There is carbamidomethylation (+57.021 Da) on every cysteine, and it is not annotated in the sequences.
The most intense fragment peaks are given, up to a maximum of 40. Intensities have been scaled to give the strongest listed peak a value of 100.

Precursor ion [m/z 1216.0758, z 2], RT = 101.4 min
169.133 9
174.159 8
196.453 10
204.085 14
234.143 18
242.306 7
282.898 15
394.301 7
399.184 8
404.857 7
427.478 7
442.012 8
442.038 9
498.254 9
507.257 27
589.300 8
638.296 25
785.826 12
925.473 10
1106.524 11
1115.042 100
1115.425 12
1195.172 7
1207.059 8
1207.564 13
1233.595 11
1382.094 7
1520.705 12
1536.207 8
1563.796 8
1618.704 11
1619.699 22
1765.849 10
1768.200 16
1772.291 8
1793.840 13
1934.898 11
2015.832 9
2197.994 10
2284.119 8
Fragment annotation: 234.143 -> y(2) +SK | 507.257 -> y(4) +CL | 638.296 -> y(5) +M | 1115.042 -> y(20)^2 | 399.184 -> b(4) | 498.254 -> b(5) +V | 1233.595 -> b(11) | 1520.705 -> b(14) +SAE | 1793.840 -> b(17) +SSV | 2197.994 -> b(20) +MCL | 1106.524 -> y(20)-NH3^2 | 1765.849 -> a(17) | 1207.059 -> prec-H2O^2 | 1207.564 -> prec-NH3^2
Proposed sequence: SDPVVSYRETVSAESSVMCLSK
Certainty: 0.90
Formula: C101H167N27O38S2
Calculated mass: 2430.1407 Da
Precursor error: -1.5 ppm
Cleavages seen: 8 of 21
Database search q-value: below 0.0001
Precursor neutral mass: 2430.137 Da
Stretches of unproven order: S1-D2, P3-V4, S6-V11, S12-E14, S15-V17, C19-L20, S21-K22

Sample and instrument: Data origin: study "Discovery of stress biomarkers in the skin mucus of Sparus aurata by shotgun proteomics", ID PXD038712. This one is from Sparus aurata. The sample: material: skin mucus; treatment: hypoxia. The peptides result from digestion with trypsin. The experiment used Q Exactive as its mass spectrometer.